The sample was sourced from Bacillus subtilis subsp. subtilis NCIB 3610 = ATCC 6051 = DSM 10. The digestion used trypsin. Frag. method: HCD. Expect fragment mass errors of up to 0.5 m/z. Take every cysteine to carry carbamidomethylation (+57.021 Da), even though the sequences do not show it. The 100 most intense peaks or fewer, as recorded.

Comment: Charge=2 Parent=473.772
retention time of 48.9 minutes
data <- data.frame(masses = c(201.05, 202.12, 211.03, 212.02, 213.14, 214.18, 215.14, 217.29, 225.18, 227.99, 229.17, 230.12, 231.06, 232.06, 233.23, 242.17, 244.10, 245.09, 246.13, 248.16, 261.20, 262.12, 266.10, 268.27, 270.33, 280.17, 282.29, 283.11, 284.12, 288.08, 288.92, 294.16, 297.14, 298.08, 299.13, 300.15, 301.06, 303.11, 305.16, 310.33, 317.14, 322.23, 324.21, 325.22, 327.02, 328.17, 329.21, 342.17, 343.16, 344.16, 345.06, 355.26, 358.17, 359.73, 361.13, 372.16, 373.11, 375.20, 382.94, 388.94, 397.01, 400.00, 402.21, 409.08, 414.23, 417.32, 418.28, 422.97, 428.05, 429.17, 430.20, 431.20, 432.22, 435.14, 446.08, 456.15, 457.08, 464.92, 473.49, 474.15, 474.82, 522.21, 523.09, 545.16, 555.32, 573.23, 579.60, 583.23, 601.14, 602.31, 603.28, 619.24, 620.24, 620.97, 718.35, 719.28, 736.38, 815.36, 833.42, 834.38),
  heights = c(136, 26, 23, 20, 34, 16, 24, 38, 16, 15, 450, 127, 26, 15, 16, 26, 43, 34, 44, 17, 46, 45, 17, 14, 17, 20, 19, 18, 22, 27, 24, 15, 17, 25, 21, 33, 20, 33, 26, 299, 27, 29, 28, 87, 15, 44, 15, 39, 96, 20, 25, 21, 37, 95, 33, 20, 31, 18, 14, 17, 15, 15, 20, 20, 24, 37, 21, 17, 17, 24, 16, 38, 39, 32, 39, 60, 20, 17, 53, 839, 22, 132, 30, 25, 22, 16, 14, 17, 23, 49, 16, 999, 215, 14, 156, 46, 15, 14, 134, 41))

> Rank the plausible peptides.
LDVPSLFR
How sure: 99%

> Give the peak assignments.
619.24 y5 | 229.17 b2 | 310.33 y5^2+ | 620.24 y5 iso1 | 718.35 y6 | 201.05 a2 | 833.42 y7 | 522.21 y4 | 359.73 y6^2+ | 602.31 y5-NH3 | 719.28 y6 iso1 | 328.17 b3 | 834.38 y7 iso1 | 300.15 a3 | 435.14 y3 | 523.09 y4 iso1 | 322.23 y2 | 305.16 y2-NH3 | 211.03 b2-H2O | 603.28 y5-NH3 iso1